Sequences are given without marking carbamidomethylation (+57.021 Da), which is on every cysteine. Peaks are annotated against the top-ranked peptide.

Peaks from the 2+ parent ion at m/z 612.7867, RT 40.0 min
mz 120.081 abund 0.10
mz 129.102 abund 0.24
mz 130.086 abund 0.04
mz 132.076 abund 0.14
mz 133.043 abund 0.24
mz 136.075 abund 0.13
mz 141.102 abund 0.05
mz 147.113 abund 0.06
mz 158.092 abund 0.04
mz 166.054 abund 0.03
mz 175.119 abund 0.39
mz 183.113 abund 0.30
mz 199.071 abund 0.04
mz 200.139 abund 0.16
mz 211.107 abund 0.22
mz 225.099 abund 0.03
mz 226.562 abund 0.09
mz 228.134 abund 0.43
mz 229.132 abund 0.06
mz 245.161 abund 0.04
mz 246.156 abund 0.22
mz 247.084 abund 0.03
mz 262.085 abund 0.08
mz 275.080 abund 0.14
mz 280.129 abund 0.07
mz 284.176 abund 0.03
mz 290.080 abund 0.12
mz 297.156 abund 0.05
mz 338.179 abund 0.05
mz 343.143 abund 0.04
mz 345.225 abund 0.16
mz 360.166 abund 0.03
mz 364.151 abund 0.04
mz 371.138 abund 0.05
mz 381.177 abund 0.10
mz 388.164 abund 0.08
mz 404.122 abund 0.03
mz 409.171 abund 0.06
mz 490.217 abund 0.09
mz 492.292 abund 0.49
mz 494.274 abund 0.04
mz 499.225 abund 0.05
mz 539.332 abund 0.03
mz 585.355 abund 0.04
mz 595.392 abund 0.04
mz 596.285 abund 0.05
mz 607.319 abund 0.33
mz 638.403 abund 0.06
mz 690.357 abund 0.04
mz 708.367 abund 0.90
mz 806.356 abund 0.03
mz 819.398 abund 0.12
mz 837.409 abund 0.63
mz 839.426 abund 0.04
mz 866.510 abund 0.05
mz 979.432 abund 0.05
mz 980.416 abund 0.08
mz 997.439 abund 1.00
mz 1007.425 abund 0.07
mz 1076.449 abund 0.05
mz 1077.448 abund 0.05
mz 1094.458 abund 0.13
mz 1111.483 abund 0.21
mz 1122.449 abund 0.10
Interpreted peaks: 175.119 y1; 246.156 y2; 345.225 y3; 492.292 y4; 607.319 y5; 708.367 y6; 837.409 y7; 997.439 y8; 499.225 y8^2; 1111.483 y9; 228.134 b2; 388.164 b3; 158.092 y1-NH3; 229.132 y2-NH3; 690.357 y6-H2O; 819.398 y7-H2O; 980.416 y8-NH3; 490.217 y8-H2O^2; 1094.458 y9-NH3; 211.107 b2-NH3; 371.138 b3-NH3; 200.139 a2; 360.166 a3; 247.084 internal NC-CO; 262.085 internal CE-CO; 275.080 internal NC; 290.080 internal CE; 364.151 internal TDF; 404.122 internal NCE; 120.081 imm. F; 133.043 imm. C(cam)
Sequences that fit:
1) LNCETDFVAR	99%
PTMs: only the fixed ones | Theoretical neutral mass: 1223.5605 Da | Intensity explained: 75% | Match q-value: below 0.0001 | From protein: Elongation factor Ts (tsf, H9UB54) | Location: 77-86 | Organism: Fervidobacterium pennivorans | Neutral mass: 1223.559 Da

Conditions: Organism(s): Fervidobacterium pennivorans DSM 9078. The protease used was trypsin. MS instrument: Orbitrap Exploris 480.